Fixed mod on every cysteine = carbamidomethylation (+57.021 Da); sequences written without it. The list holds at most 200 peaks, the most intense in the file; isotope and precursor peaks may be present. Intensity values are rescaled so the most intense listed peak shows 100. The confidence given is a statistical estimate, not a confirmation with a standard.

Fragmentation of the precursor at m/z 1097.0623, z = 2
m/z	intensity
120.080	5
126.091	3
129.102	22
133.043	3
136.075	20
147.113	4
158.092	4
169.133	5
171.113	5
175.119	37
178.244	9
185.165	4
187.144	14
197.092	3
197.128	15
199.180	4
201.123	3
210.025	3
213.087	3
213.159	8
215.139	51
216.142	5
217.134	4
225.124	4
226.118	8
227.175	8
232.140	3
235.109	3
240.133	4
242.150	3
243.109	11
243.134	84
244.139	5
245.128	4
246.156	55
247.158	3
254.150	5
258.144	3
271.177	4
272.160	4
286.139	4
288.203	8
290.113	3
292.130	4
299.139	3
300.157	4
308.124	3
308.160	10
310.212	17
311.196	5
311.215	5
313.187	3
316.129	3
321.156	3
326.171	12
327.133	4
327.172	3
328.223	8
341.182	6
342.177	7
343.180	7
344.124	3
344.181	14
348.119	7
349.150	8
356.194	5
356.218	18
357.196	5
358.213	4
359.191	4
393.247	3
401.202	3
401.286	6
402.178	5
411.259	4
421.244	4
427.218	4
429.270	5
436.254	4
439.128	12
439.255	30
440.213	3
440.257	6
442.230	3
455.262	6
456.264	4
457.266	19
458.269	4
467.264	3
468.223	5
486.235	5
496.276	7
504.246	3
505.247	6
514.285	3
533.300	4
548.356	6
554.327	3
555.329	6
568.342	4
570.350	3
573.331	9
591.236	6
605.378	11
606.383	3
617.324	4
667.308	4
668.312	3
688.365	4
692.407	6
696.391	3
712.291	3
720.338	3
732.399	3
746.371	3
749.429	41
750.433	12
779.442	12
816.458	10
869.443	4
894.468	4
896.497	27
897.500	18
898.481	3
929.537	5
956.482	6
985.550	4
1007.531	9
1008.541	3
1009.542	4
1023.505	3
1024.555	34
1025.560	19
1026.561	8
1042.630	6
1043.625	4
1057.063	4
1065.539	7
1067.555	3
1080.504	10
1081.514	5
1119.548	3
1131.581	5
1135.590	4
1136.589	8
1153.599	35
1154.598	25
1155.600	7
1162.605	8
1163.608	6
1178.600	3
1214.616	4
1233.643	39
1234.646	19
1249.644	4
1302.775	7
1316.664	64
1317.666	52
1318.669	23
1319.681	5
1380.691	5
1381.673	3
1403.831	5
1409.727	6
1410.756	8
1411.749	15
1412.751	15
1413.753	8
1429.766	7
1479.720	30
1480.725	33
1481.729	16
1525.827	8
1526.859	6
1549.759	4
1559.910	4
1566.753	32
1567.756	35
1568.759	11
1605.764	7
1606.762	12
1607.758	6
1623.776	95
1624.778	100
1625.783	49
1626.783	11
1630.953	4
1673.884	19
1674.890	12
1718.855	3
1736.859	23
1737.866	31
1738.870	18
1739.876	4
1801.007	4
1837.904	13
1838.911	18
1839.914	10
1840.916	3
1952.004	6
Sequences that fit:
#1 LEITLGSYYEQFGSGFILR [99%]
PTMs: none
Molecular formula: C103H153N23O30
Theoretical neutral mass: 2192.1154 Da
Bond coverage: 17 of 18
Measured neutral mass: 2192.110 Da
Order not shown by the fragments: L1-E2
What each peak is:
y14 13C	1624.778
y14	1623.776
b2	243.134
y11	1316.664
y11 13C	1317.666
a2	215.139
y14 13C2	1625.783
y7	749.429
y1	175.119
y10	1153.599
y13 13C	1567.756
y9	1024.555
y12 13C	1480.725
y13	1566.753
y15 13C	1737.866
y12	1479.720
b4-H2O	439.255
y8	896.497
y10 13C	1154.598
y15	1736.859
y11 13C2	1318.669
imm Y	136.075
y9 13C	1025.560
b4	457.266
y8 13C	897.500
b3	356.218
y15 13C2	1738.870
y16 13C	1838.911
y12 13C2	1481.729
internal EIT	344.181
y16	1837.904
y14-NH3	1606.762
y7 13C	750.433
internal EIT-H2O	326.171
y13 13C2	1568.759
y14 13C3	1626.783
y5	605.378
y16 13C2	1839.914
y9-NH3	1007.531
y2	288.203
y9 13C2	1026.561
internal IL	227.175
a3	328.223
internal FGSG	349.150
y14-H2O	1605.764
y10 13C2	1155.600
y3	401.286
b4-H2O 13C	440.257
y6	692.407
y14-NH3 13C	1607.758
y4	548.356
a4	429.270
imm F	120.080
internal LG	171.113
y11 13C3	1319.681
a2 13C	216.142
b2 13C	244.139
internal TLG-H2O	254.150
y15 13C3	1739.876
internal LGS-H2O	240.133
internal TLG	272.160
b4 13C	458.269
y1-NH3	158.092
internal IL-CO	199.180
y2-NH3	271.177
y9-NH3 13C2	1009.542
b2-H2O	225.124
internal FGS	292.130
internal YY	327.133
y10-H2O	1135.590
internal TLGS	359.191
internal YY-CO	299.139
y9-NH3 13C	1008.541
b7-H2O	696.391
internal LGS	258.144
y16 13C3	1840.916
internal GSY-H2O	290.113
b5	570.350
internal GSY	308.124
y7-NH3	732.399
y5 13C	606.383
internal EIT-H2O 13C	327.172
y15-H2O	1718.855

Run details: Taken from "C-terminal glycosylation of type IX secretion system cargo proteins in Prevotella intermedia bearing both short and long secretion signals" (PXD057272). This one is from Prevotella intermedia ATCC 25611 = DSM 20706. Conditions of this sample: strain: ATCC 25611; medium: brain-heart infusion and tryptic soy broth with hemin, vitamin K and cysteine; time: 24 h growth. Digestion of the proteins employed trypsin. These spectra were measured on Orbitrap Fusion Lumos.